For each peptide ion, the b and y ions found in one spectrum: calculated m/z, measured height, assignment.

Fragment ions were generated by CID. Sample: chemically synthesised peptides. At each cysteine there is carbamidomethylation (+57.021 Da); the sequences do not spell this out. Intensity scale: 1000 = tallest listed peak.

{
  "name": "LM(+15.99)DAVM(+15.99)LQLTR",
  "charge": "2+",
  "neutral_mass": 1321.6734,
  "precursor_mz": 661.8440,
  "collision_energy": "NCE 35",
  "msms": [[1209.597, 33, "y10"], [1148.569, 125, "b10"], [1062.561, 985, "y9"], [1047.521, 245, "b9"], [947.534, 303, "y8"], [934.437, 330, "b8"], [876.497, 589, "y7"], [806.379, 169, "b7"], [777.429, 852, "y6"], [693.295, 142, "b6"], [630.393, 1000, "y5"], [605.302, 812, "y10++"], [546.259, 306, "b5"], [531.784, 55, "y9++"], [517.309, 371, "y4"], [474.271, 25, "y8++"], [447.191, 232, "b4"], [438.752, 16, "y7++"], [389.251, 424, "y3"], [389.218, 424, "y6++"], [376.154, 248, "b3"], [276.167, 239, "y2"], [261.127, 122, "b2"]]
}

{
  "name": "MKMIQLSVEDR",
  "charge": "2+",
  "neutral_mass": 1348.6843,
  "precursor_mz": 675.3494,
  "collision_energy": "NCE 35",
  "msms": [[1218.651, 23, "y10"], [1175.580, 225, "b10"], [1090.556, 1000, "y9"], [1060.553, 101, "b9"], [959.516, 627, "y8"], [931.510, 109, "b8"], [846.432, 741, "y7"], [832.442, 69, "b7"], [745.410, 274, "b6"], [718.373, 555, "y6"], [632.326, 175, "b5"], [609.829, 134, "y10++"], [605.289, 607, "y5"], [588.294, 22, "b10++"], [530.780, 23, "b9++"], [518.257, 198, "y4"], [504.267, 281, "b4"], [480.261, 11, "y8++"], [466.259, 7, "b8++"], [419.188, 123, "y3"], [391.183, 301, "b3"], [373.209, 167, "b6++"], [316.667, 4, "b5++"], [303.148, 4, "y5++"], [290.146, 99, "y2"], [260.143, 151, "b2"]]
}

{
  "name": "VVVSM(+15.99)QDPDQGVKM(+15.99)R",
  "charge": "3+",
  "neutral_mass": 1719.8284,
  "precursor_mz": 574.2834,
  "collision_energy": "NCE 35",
  "msms": [[1399.689, 1, "b13"], [1271.594, 1, "b12"], [1172.525, 1, "b11"], [1115.504, 1, "b10"], [1061.504, 1, "y9"], [987.445, 12, "b9"], [946.477, 26, "y8"], [872.418, 1, "b8"], [849.425, 1, "y7"], [811.387, 19, "y14++"], [775.365, 36, "b7"], [773.866, 1, "b14++"], [761.853, 1000, "y13++"], [734.398, 16, "y6"], [712.319, 519, "y12++"], [668.803, 91, "y11++"], [660.339, 17, "b6"], [606.339, 3, "y5"], [595.285, 82, "y10++"], [549.318, 3, "y4"], [532.280, 23, "b5"], [531.256, 59, "y9++"], [473.742, 160, "y8++"], [450.249, 4, "y3"], [385.245, 7, "b4"], [367.703, 38, "y6++"], [322.154, 2, "y2"], [303.673, 3, "y5++"], [298.213, 26, "b3"], [275.163, 1, "y4++"], [225.628, 2, "y3++"], [199.144, 76, "b2"], [175.119, 1, "y1"]]
}

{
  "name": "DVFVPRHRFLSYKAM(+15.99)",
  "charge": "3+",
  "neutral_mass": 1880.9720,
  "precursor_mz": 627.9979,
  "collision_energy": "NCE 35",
  "msms": [[1354.738, 1, "b11"], [1267.706, 1, "b10"], [1168.593, 21, "y9"], [1031.534, 1, "y8"], [1007.553, 6, "b8"], [875.433, 39, "y7"], [858.970, 440, "b14++"], [834.446, 269, "y13++"], [823.452, 1000, "b13++"], [760.911, 48, "y12++"], [759.404, 139, "b12++"], [728.365, 15, "y6"], [714.393, 32, "b6"], [711.377, 113, "y11++"], [677.873, 14, "b11++"], [662.851, 7, "y10++"], [634.357, 20, "b10++"], [615.281, 20, "y5"], [584.800, 67, "y9++"], [577.815, 16, "b9++"], [516.271, 10, "y8++"], [504.280, 62, "b8++"], [461.239, 27, "b4"], [438.220, 2, "y7++"], [365.185, 15, "y3"], [362.171, 68, "b3"], [308.144, 1, "y5++"], [237.090, 47, "y2"], [215.103, 33, "b2"], [183.096, 1, "y3++"]]
}

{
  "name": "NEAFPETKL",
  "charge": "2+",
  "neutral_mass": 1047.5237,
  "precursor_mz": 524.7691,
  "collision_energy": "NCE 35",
  "msms": [[934.488, 5, "y8"], [917.436, 60, "b8"], [805.445, 742, "y7"], [789.341, 97, "b7"], [734.408, 594, "y6"], [688.294, 42, "b6"], [587.340, 1000, "y5"], [559.251, 12, "b5"], [490.287, 19, "y4"], [467.748, 33, "y8++"], [462.198, 498, "b4"], [459.222, 128, "b8++"], [403.226, 6, "y7++"], [367.708, 9, "y6++"], [361.245, 91, "y3"], [315.130, 593, "b3"], [294.174, 10, "y5++"], [260.197, 57, "y2"], [244.093, 467, "b2"]]
}

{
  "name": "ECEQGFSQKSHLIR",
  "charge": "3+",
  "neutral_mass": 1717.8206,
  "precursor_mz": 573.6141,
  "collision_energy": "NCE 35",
  "msms": [[1181.489, 1, "b10"], [1094.457, 3, "b9"], [968.564, 2, "y8"], [966.362, 3, "b8"], [881.532, 1, "y7"], [838.304, 13, "b7"], [795.396, 37, "y13++"], [772.862, 65, "b13++"], [753.473, 20, "y6"], [751.272, 10, "b6"], [716.320, 60, "b12++"], [715.381, 720, "y12++"], [659.778, 6, "b11++"], [650.860, 502, "y11++"], [625.378, 108, "y5"], [604.203, 6, "b5"], [591.248, 10, "b10++"], [586.830, 1000, "y10++"], [558.320, 202, "y9++"], [547.182, 11, "b4"], [538.346, 114, "y4"], [484.785, 498, "y8++"], [441.269, 28, "y7++"], [419.123, 28, "b3"], [401.287, 278, "y3"], [377.240, 73, "y6++"], [313.193, 29, "y5++"], [290.081, 52, "b2"], [288.203, 33, "y2"], [269.677, 17, "y4++"], [201.147, 3, "y3++"], [175.119, 13, "y1"]]
}

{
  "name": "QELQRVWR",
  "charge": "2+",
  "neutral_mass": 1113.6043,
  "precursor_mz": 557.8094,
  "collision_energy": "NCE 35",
  "msms": [[986.553, 6, "y7"], [940.500, 380, "b7"], [857.510, 31, "y6"], [754.421, 93, "b6"], [744.426, 20, "y5"], [655.352, 72, "b5"], [616.368, 22, "y4"], [499.251, 12, "b4"], [493.780, 65, "y7++"], [470.754, 47, "b7++"], [460.267, 203, "y3"], [429.259, 1000, "y6++"], [377.714, 10, "b6++"], [372.717, 36, "y5++"], [371.193, 47, "b3"], [361.198, 198, "y2"], [328.180, 13, "b5++"], [308.688, 18, "y4++"], [258.108, 45, "b2"], [175.119, 158, "y1"]]
}

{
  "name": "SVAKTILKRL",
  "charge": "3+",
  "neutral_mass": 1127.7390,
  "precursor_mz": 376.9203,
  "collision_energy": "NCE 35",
  "msms": [[743.514, 19, "y6"], [713.456, 1, "b7"], [642.466, 6, "y5"], [600.372, 9, "b6"], [529.382, 24, "y4"], [521.361, 24, "y9++"], [499.329, 4, "b9++"], [487.287, 2, "b5"], [471.827, 1000, "y8++"], [436.308, 33, "y7++"], [416.298, 31, "y3"], [386.240, 7, "b4"], [372.261, 1, "y6++"], [357.231, 1, "b7++"], [321.737, 2, "y5++"], [288.203, 6, "y2"], [265.195, 9, "y4++"], [258.145, 3, "b3"], [208.653, 1, "y3++"], [187.108, 60, "b2"], [132.102, 2, "y1"]]
}

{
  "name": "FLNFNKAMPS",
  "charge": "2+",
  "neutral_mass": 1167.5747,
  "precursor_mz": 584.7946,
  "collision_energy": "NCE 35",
  "msms": [[1063.539, 1, "b9"], [1021.514, 3, "y9"], [966.487, 1000, "b8"], [908.429, 108, "y8"], [835.446, 50, "b7"], [794.387, 26, "y7"], [764.409, 11, "b6"], [647.318, 34, "y6"], [636.314, 6, "b5"], [533.275, 14, "y5"], [532.273, 73, "b9++"], [522.271, 17, "b4"], [511.260, 8, "y9++"], [483.747, 19, "b8++"], [454.718, 12, "y8++"], [418.227, 4, "b7++"], [405.180, 3, "y4"], [382.708, 1, "b6++"], [375.203, 14, "b3"], [334.143, 30, "y3"], [324.163, 1, "y6++"], [267.141, 3, "y5++"], [261.160, 27, "b2"], [203.103, 343, "y2"]]
}

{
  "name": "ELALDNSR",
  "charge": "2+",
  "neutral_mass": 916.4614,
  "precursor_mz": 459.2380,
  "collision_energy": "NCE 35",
  "msms": [[788.426, 10, "y7"], [743.357, 11, "b7"], [675.342, 247, "y6"], [656.325, 3, "b6"], [604.305, 262, "y5"], [542.282, 28, "b5"], [491.221, 1000, "y4"], [427.255, 62, "b4"], [394.717, 13, "y7++"], [376.194, 193, "y3"], [338.175, 208, "y6++"], [314.171, 37, "b3"], [302.656, 44, "y5++"], [262.151, 69, "y2"], [246.114, 107, "y4++"], [243.134, 68, "b2"], [175.119, 19, "y1"]]
}

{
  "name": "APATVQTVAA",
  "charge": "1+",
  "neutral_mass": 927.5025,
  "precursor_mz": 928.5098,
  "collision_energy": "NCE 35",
  "msms": [[857.473, 12, "y9"], [839.462, 385, "b9"], [768.425, 1000, "b8"], [760.420, 4, "y8"], [689.383, 9, "y7"], [669.357, 112, "b7"], [588.335, 14, "y6"], [568.309, 139, "b6"], [489.267, 42, "y5"], [440.250, 50, "b5"], [361.208, 1, "y4"], [341.182, 15, "b4"]]
}

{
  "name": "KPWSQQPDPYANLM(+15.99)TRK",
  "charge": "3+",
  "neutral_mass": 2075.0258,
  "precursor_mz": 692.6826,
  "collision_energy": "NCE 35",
  "msms": [[1449.715, 2, "y12"], [1321.657, 26, "y11"], [1298.616, 9, "b11"], [1227.579, 11, "b10"], [1224.604, 12, "y10"], [1109.577, 140, "y9"], [1064.516, 7, "b9"], [1012.524, 27, "y8"], [974.473, 234, "y16++"], [967.463, 593, "b8"], [965.467, 100, "b16++"], [925.946, 262, "y15++"], [887.417, 24, "b15++"], [852.436, 30, "b7"], [849.461, 134, "y7"], [836.893, 25, "b14++"], [832.907, 217, "y14++"], [789.391, 27, "y13++"], [778.424, 109, "y6"], [763.375, 27, "b13++"], [755.383, 147, "b6"], [725.361, 26, "y12++"], [706.833, 24, "b12++"], [664.381, 126, "y5"], [661.332, 221, "y11++"], [627.325, 72, "b5"], [614.293, 40, "b10++"], [555.292, 1000, "y9++"], [551.297, 60, "y4"], [532.762, 18, "b9++"], [506.766, 32, "y8++"], [499.266, 27, "b4"], [484.235, 27, "b8++"], [426.722, 8, "b7++"], [425.234, 31, "y7++"], [412.234, 27, "b3"], [404.262, 27, "y3"], [389.716, 23, "y6++"], [378.195, 9, "b6++"], [332.694, 12, "y5++"], [314.166, 12, "b5++"], [303.214, 8, "y2"], [276.152, 14, "y4++"], [250.137, 2, "b4++"], [226.155, 30, "b2"]]
}

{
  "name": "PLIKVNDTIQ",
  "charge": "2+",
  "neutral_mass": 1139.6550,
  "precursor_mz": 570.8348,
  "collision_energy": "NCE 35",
  "msms": [[1043.609, 17, "y9"], [994.593, 1000, "b9"], [930.525, 163, "y8"], [881.509, 168, "b8"], [817.441, 75, "y7"], [780.461, 79, "b7"], [689.346, 30, "y6"], [665.434, 62, "b6"], [590.278, 27, "y5"], [551.392, 53, "b5"], [522.308, 4, "y9++"], [497.800, 107, "b9++"], [476.235, 38, "y4"], [452.323, 31, "b4"], [441.258, 65, "b8++"], [390.734, 6, "b7++"], [361.208, 16, "y3"], [333.221, 1, "b6++"], [324.228, 37, "b3"], [260.160, 61, "y2"], [211.144, 61, "b2"]]
}

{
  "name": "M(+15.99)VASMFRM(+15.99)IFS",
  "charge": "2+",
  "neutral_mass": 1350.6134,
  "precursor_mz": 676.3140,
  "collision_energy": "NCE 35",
  "msms": [[1246.578, 3, "b10"], [1204.585, 4, "y10"], [1105.517, 89, "y9"], [1099.510, 353, "b9"], [1034.480, 86, "y8"], [986.426, 59, "b8"], [947.448, 34, "y7"], [839.390, 25, "b7"], [816.407, 67, "y6"], [683.289, 4, "b6"], [669.339, 24, "y5"], [623.793, 1000, "b10++"], [553.262, 30, "y9++"], [550.258, 642, "b9++"], [536.221, 458, "b5"], [513.238, 14, "y4"], [493.716, 164, "b8++"], [474.228, 15, "y7++"], [420.199, 8, "b7++"], [405.180, 14, "b4"], [366.202, 10, "y3"], [335.173, 1, "y5++"], [318.148, 50, "b3"], [253.118, 115, "y2"], [247.111, 21, "b2"]]
}